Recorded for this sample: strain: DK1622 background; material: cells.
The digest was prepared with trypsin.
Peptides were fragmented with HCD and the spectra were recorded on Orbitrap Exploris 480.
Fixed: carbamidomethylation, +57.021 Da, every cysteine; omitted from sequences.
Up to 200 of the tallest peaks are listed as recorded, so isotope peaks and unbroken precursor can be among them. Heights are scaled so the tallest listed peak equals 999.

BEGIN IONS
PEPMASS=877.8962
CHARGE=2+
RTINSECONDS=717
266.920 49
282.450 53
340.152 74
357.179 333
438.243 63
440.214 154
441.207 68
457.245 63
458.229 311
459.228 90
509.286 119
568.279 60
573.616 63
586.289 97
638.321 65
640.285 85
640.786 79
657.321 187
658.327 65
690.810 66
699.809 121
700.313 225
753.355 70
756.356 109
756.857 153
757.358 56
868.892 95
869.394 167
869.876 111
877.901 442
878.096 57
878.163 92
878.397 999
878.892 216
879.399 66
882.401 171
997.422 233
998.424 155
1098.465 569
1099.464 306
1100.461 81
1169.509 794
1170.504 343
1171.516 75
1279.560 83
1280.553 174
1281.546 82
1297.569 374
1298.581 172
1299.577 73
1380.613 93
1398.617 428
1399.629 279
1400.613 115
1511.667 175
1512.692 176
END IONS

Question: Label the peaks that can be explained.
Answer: 438.243 [y4+], 509.286 [y5+ +A], 638.321 [y6+ +E], 753.355 [y7+ +D], 882.401 [y8+ +E], 997.422 [y9+ +D], 1098.465 [y10+ +T], 1169.509 [y11+ +A], 1297.569 [y12+ +Q], 1398.617 [y13+ +T], 699.809 [y13++], 756.356 [y14++ +L], 357.179 [b3+ +DQL], 458.229 [b4+ +T], 586.289 [b5+ +Q], 657.321 [b6+ +A], 1279.560 [y12-H2O+], 1280.553 [y12-NH3+], 1380.613 [y13-H2O+], 690.810 [y13-H2O++], 340.152 [b3-NH3+], 440.214 [b4-H2O+], 441.207 [b4-NH3+], 568.279 [b5-H2O+], 640.285 [b6-NH3+], 868.892 [precursor-H2O++], 869.394 [precursor-NH3++], 877.901 [precursor++], 459.228 [b4+ isotope], 658.327 [b6+ isotope], 756.857 [y14++ isotope], 757.358 [y14++ 2nd isotope], 998.424 [y9+ isotope], 1099.464 [y10+ isotope], 1100.461 [y10+ 2nd isotope], 1170.504 [y11+ isotope], 1171.516 [y11+ 2nd isotope], 1281.546 [y12-NH3+ isotope], 1298.581 [y12+ isotope], 1299.577 [y12+ 2nd isotope], 1399.629 [y13+ isotope]

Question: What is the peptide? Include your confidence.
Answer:
1) DQLTQATDEDEAGHPK, 99%

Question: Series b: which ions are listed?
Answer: b3, b4, b5 and b6.